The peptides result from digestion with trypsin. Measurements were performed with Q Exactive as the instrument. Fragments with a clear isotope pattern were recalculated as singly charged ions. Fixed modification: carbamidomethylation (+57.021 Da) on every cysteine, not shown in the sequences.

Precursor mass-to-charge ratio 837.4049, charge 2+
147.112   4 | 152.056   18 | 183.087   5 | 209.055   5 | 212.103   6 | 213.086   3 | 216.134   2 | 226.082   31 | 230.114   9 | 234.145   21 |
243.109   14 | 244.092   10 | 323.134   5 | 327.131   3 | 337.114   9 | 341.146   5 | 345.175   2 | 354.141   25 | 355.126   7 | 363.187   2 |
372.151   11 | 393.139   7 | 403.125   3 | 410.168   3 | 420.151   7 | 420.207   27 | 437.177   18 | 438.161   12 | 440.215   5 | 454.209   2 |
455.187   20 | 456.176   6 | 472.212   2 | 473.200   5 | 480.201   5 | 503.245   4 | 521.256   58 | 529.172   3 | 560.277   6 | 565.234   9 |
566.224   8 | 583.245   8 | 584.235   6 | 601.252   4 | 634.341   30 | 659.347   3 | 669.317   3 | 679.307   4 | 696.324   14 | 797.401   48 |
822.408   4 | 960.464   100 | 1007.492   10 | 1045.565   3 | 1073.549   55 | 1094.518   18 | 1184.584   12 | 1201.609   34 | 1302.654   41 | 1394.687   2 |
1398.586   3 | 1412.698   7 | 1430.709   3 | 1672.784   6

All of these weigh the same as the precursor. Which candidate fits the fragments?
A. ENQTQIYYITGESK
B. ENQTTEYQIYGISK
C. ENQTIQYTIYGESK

The answer is A.

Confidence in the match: 0.99
Explained peaks:
  147.112 y1
  234.145 y2
  363.187 y3
  420.207 y4
  521.256 y5
  634.341 y6
  797.401 y7
  960.464 y8
  1073.549 y9
  1201.609 y10
  1302.654 y11
  1430.709 y12
  244.092 b2
  372.151 b3
  473.200 b4
  601.252 b5
  216.134 y2-H2O
  345.175 y3-H2O
  503.245 y5-H2O
  1184.584 y10-NH3
  1412.698 y12-H2O
  226.082 b2-H2O
  354.141 b3-H2O
  355.126 b3-NH3
  455.187 b4-H2O
  456.176 b4-NH3
  583.245 b5-H2O
  584.235 b5-NH3
  696.324 b6-H2O
  212.103 QT-H2O internal
  230.114 QT internal
  243.109 NQ internal
  327.131 YY internal
  440.215 IYY internal
  472.212 NQTQ internal